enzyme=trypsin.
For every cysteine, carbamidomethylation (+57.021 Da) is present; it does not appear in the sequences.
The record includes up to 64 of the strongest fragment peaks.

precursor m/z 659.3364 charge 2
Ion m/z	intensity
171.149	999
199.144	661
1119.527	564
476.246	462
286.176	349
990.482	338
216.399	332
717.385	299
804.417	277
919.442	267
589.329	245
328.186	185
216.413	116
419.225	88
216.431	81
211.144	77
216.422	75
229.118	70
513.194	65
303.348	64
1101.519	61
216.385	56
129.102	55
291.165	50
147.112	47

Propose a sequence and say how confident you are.
VVEADSGAIGGAGSK, probability 0.99

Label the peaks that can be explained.
147.112: y1 +K
291.165: y3 +GS
419.225: y5 +GA
476.246: y6 +G
589.329: y7 +I
717.385: y9 +GA
804.417: y10 +S
919.442: y11 +D
990.482: y12 +A
1119.527: y13 +E
199.144: b2 +VV
328.186: b3 +E
129.102: y1-18
1101.519: y13-18
171.149: a2
229.118: internal VE

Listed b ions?
b2 and b3.